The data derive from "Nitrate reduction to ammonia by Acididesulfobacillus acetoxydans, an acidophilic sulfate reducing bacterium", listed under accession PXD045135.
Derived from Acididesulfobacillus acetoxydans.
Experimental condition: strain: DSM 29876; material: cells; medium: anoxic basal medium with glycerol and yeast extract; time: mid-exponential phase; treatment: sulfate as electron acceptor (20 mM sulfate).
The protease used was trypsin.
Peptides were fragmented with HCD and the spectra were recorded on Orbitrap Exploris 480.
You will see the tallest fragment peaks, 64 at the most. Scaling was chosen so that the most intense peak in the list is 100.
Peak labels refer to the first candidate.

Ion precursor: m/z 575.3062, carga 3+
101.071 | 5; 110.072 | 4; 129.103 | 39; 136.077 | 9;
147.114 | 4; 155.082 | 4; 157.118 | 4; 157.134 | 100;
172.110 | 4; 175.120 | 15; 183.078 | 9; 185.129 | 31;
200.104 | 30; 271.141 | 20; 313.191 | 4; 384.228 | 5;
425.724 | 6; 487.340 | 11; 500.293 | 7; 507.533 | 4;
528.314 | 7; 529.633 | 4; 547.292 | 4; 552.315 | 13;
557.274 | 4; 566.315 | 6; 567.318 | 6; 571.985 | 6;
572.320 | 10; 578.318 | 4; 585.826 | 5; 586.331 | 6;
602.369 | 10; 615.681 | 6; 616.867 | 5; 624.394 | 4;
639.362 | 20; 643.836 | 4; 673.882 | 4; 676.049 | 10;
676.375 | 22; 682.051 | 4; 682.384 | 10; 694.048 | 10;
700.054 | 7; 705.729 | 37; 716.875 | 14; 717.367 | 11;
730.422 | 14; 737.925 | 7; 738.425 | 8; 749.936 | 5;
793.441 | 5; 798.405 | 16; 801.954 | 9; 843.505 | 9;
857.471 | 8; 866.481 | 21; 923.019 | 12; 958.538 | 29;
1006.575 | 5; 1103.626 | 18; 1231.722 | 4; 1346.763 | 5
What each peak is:
175.120,y1 +R
624.394,y5
528.314,y9++
585.826,y10++ +D
716.875,y12++ +FD
798.405,y13++ +Y
136.077,immonium Y
586.331,y10++ iso1
Ranked matches: {"KYFDDFNVAPPVRR": 0.90}
Mods: none
Chemical formula: C80H118N22O21
Mass error: +7.3 ppm
Bonds covered: 6 of 13
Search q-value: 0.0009
From protein: DsrC-like domain (DEACI_0677, A0A8S0W1W2)
Organism: Acididesulfobacillus acetoxydans
Likely co-fragmented peptide: AIAQAIEQKDKPYLQDLAKR/4 at m/z 575.58, with b2 185.129, b4 384.228, y4 487.340, y5 602.369, y6 730.422, y7 843.505, y8 1006.575, y9 1103.626, y10 1231.722